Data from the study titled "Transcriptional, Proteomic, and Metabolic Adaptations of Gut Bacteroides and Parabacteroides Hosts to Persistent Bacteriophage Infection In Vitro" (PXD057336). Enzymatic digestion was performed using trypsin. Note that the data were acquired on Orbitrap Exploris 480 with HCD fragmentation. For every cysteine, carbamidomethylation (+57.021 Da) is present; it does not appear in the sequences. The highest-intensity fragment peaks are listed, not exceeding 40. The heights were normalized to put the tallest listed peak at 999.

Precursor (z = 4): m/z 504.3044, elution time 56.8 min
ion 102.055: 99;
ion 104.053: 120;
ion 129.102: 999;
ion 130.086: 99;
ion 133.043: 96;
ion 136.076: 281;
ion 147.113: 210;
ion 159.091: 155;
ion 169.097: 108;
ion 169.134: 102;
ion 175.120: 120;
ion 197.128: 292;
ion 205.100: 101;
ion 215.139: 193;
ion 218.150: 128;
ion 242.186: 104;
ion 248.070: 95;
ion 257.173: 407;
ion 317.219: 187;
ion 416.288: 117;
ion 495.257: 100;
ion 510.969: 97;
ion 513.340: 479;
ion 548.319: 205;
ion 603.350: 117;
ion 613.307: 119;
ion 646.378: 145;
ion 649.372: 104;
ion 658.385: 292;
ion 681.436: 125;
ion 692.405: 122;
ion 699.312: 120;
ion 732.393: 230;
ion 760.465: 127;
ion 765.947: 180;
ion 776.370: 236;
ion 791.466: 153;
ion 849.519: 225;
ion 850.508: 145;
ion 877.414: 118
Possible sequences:
#1 EILKPEVVEKPAPAPVVAK (strong, 90%)
Molecular formula: C94H160N22O26
Precursor mass error: +0.5 ppm
Bonds covered: 8 of 18
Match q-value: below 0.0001
From protein: Translation initiation factor IF-2 (infB, A0A415NFG4)
Taxon: Bacteroides intestinalis
Order not shown by the fragments: E1-K4, P5-K10, P11-A12, P13-A14
Fragment assignments:
102.055	a1
129.102	y1-H2O
130.086	y1-NH3
147.113	y1
169.097	internal-PA
169.134	internal-PV-CO
197.128	internal-PV
215.139	a2
218.150	y2
242.186	internal-LK
257.173	y5²⁺
317.219	y3
416.288	y4
510.969	y15³⁺
513.340	y5
658.385	b12-H2O²⁺
681.436	y7
692.405	b6-H2O
765.947	y15²⁺
791.466	b7-H2O
849.519	y9